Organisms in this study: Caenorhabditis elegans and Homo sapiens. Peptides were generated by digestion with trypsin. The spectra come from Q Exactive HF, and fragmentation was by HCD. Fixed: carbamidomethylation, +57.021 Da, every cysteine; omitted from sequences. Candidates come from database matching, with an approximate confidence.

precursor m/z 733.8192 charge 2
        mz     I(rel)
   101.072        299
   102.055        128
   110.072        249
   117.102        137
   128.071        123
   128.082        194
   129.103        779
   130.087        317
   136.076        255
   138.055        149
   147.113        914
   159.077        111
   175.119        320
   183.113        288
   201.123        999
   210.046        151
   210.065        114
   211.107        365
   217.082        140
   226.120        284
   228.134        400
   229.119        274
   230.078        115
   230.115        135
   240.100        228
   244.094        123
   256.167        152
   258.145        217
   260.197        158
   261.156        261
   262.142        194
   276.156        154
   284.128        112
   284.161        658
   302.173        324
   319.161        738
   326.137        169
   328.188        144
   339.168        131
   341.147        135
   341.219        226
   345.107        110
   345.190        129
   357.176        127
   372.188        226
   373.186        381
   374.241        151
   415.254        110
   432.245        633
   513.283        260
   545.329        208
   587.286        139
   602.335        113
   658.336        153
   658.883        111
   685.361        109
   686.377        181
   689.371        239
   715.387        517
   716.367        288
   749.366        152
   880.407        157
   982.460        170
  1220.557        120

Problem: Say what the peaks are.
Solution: y1 at 147.113, y2 at 261.156, y5 at 602.335, y6 at 749.366, y7 at 880.407, b2 at 229.119, y1-H2O at 129.103, y1-NH3 at 130.087, y3-NH3 at 372.188, b2-H2O at 211.107, b3-H2O at 326.137, a1 at 102.055, a2 at 201.123, Q immonium at 101.072

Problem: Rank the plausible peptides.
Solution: EVDDQMM(ox)NVQNK
Probability: 95%

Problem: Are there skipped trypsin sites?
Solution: None present.

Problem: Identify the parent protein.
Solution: Tubulin beta chain (ben-1, Q18817, Caenorhabditis elegans), residues 325 to 336.

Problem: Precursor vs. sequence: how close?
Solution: The calculated value is m/z 733.8161, and the resulting error is +4.2 ppm.

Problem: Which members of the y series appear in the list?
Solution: y1, y2, y5, y6 and y7.